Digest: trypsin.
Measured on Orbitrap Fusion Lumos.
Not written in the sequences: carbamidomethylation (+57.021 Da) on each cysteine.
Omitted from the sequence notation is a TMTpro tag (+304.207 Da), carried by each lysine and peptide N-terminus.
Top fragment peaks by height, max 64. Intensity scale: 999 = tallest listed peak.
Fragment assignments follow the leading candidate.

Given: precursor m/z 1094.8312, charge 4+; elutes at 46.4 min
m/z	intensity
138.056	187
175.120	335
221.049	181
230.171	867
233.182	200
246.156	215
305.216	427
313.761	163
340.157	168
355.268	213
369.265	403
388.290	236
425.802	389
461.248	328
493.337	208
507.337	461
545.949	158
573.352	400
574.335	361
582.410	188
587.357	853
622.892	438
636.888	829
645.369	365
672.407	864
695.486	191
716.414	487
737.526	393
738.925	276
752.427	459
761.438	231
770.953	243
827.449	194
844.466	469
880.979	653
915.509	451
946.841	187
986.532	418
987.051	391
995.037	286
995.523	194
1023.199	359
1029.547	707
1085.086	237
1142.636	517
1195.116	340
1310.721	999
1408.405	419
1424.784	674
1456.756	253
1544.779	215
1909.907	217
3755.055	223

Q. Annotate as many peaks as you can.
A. 175.12 [y1+], 246.16 [y2+], 461.25 [y4+], 574.34 [y5+], 645.37 [y6+], 716.41 [y7+], 844.47 [y8+], 915.51 [y9+], 1029.55 [y10+], 1142.64 [y11+], 1310.72 [y13+], 1424.78 [y14+], 986.53 [y16++], 737.53 [b1+], 369.27 [b1++], 425.80 [b2++], 507.34 [b3++], 587.36 [b4++], 636.89 [b5++], 672.41 [b6++], 752.43 [b7++], 880.98 [b9++], 995.04 [b11++], 827.45 [y8-NH3+], 1085.09 [y18-NH3++], 305.22 [intact tag]

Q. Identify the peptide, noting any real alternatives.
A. {"KIYCVACQELDSDVDKDNPALNAQAALSQAR": "almost certain"}

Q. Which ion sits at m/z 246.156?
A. Peak m/z 246.156 -> y2+: the last 2 residues (AR), charge 1+.